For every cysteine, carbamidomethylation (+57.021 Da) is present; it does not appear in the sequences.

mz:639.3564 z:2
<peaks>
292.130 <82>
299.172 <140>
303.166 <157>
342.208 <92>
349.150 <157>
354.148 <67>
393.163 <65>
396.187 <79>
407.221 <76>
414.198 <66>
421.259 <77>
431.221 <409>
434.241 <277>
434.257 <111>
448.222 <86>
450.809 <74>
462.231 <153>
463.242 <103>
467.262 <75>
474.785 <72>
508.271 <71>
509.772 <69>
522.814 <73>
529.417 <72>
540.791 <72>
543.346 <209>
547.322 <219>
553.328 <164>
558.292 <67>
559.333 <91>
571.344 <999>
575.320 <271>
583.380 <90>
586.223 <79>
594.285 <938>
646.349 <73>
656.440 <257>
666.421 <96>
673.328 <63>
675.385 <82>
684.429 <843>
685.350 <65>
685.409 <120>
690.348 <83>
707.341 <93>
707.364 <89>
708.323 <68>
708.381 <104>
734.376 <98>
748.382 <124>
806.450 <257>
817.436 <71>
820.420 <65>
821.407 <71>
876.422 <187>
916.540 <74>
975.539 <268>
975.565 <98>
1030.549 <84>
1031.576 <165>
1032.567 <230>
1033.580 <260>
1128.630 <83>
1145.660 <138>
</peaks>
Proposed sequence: TKELVIYQGLN
Certainty: 0.99
Modified residues: none
Theoretical neutral mass: 1276.7027 Da
Precursor error: -3.5 ppm
Cleavages seen: 7 of 10
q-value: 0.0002
Source protein: Vitamin B12 receptor (CCNA_01826, A0A0H3C7I0)
Taxon: Caulobacter vibrioides
Cleavage: one end was not made by the enzyme
What each peak is: [(303.166, "y3"), (431.221, "y4"), (594.285, "y5"), (707.364, "y6"), (806.450, "y7"), (571.344, "b5"), (684.429, "b6"), (975.539, "b8"), (1032.567, "b9"), (1145.660, "b10"), (414.198, "y4-NH3"), (690.348, "y6-NH3"), (1030.549, "y9-H2O"), (553.328, "b5-H2O"), (666.421, "b6-H2O"), (508.271, "b9-NH3(2+)"), (1128.630, "b10-NH3"), (543.346, "a5"), (292.130, "internal YQ"), (299.172, "internal QGL"), (349.150, "internal YQG"), (462.231, "internal IYQG"), (1033.580, "b9+i")]

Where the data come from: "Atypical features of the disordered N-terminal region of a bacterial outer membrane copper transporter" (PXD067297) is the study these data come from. The sample was prepared from Caulobacter vibrioides NA1000. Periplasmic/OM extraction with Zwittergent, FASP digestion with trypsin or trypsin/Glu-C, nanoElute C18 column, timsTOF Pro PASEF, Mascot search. Recorded for this sample: strain: NA1000; medium: PYE. Enzymatic digestion was performed using trypsin. The peptides were measured on timsTOF Pro.